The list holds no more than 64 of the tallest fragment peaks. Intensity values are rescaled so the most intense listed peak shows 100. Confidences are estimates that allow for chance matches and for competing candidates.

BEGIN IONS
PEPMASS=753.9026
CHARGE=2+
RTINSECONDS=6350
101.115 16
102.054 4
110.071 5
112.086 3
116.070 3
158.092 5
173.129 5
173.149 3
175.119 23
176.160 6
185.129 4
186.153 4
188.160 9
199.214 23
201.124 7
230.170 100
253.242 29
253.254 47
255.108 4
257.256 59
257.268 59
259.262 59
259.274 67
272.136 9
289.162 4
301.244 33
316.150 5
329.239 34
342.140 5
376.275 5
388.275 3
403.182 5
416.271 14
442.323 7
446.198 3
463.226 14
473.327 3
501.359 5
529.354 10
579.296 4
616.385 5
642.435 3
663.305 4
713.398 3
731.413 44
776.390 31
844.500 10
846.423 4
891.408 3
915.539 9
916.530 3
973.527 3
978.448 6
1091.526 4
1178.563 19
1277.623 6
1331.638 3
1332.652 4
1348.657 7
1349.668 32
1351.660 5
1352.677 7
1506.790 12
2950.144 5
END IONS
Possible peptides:
* (+229.16)-VSISDLAESSNR (very high, 99%)
Mods: a TMT 6/10/11-plex tag on the N-terminus
Formula: C59[13C]4H108N17[15N]O24
Calculated mass: 1505.7888 Da
Share of listed intensity explained: 45%
Backbone bonds with an ion: 10 of 11
From protein: DDRGK domain-containing protein 1 (MGAL_10B011146, A0A8B6H208)
Position in protein: 269-280
Protein's organism: Mytilus galloprovincialis
Peak assignments: 102.05 [imm. E], 112.09 [imm. R-NH3], 158.09 [y1-NH3], 175.12 [y1], 230.17 [intact tag], 272.14 [y2-NH3], 289.16 [y2], 301.24 [a1], 316.15 [internal ISD], 329.24 [b1], 388.28 [a2], 403.18 [internal SISD], 416.27 [b2], 446.20 [y4-NH3], 463.23 [y4], 501.36 [a3], 529.35 [b3], 616.39 [b4], 663.31 [y6], 713.40 [b5-H2O], 731.41 [b5], 776.39 [y7], 844.50 [b6], 891.41 [y8], 915.54 [b7], 978.45 [y9], 1091.53 [y10], 1178.56 [y11], 1506.79 [precursor]

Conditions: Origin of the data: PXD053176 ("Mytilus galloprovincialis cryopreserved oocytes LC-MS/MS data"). Sample from Mytilus galloprovincialis. The sample: material: oocytes; multiplexed conditions: seawater control, DMSO 1.5 M, ethylene glycol 1.5 M, each cryoprotectant with flash freezing or monitored slow freezing; fraction: 4. Protease used: trypsin. Source instrument: LTQ Orbitrap Elite.